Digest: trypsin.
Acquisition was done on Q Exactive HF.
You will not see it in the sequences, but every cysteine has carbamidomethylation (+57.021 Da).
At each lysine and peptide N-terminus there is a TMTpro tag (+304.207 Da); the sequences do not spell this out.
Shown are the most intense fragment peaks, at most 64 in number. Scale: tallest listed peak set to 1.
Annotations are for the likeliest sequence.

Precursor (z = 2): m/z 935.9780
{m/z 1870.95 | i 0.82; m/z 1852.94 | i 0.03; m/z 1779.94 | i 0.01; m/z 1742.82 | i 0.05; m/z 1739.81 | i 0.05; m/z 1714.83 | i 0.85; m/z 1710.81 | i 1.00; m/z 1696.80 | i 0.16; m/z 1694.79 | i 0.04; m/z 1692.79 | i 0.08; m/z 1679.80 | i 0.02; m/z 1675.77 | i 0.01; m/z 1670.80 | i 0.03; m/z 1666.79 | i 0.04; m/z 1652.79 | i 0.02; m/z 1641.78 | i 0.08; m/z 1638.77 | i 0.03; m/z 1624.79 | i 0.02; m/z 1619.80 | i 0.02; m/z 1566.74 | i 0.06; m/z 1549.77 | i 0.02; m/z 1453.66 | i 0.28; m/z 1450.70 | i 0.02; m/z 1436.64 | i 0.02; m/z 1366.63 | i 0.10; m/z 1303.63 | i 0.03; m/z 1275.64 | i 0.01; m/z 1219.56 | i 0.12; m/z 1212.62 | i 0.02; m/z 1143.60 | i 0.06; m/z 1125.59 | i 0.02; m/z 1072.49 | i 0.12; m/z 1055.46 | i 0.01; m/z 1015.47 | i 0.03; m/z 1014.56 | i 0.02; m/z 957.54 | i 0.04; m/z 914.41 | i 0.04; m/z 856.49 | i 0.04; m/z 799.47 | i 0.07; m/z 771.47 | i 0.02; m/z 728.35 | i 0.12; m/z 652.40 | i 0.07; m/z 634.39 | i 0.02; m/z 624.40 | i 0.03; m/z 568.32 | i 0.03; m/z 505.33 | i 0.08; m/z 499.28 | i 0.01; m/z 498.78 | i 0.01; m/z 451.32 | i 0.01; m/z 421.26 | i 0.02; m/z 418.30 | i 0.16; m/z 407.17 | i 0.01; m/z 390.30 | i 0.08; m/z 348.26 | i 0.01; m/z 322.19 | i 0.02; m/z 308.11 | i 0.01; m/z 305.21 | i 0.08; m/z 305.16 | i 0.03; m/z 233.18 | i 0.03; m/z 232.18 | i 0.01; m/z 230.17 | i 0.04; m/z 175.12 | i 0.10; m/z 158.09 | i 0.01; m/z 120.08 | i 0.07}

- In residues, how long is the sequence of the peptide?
  Peptide length = 13 residues.

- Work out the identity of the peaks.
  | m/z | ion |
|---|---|
| 175.12 | y1 +R |
| 322.19 | y2 +F |
| 421.26 | y3 +V |
| 568.32 | y4 +F |
| 728.35 | y5 +C |
| 914.41 | y7 +GE |
| 1015.47 | y8 +T |
| 1072.49 | y9 +G |
| 1219.56 | y10 +F |
| 1366.63 | y11 +F |
| 1453.66 | y12 +S |
| 418.30 | b1 +L |
| 505.33 | b2 +S |
| 652.40 | b3 +F |
| 799.47 | b4 +F |
| 856.49 | b5 +G |
| 957.54 | b6 +T |
| 1014.56 | b7 +G |
| 1143.60 | b8 +E |
| 1303.63 | b9 +C |
| 1450.70 | b10 +F |
| 1549.77 | b11 +V |
| 158.09 | y1-17 |
| 305.16 | y2-17 |
| 1055.46 | y9-17 |
| 1436.64 | y12-17 |
| 634.39 | b3-18 |
| 1125.59 | b8-18 |
| 390.30 | a1 |
| 624.40 | a3 |
| 771.47 | a4 |
| 1275.64 | a9 |
| 1870.95 | prec |
| 407.17 | int. CFV |
| 120.08 | imm. F |
| 305.21 | intact tag |

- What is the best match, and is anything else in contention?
  LSFFGTGECFVFR [secure]

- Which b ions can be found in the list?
  b1, b2, b3, b4, b5, b6, b7, b8, b9, b10 and b11.

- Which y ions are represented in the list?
  y1, y2, y3, y4, y5, y7, y8, y9, y10, y11 and y12.

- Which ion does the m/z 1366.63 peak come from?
  The identity of the m/z 1366.63 peak is y11: the last 11 residues (FFGTGECFVFR), charge 1+.

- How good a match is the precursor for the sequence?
  The error is +0.3 ppm relative to the theoretical m/z of 935.9777.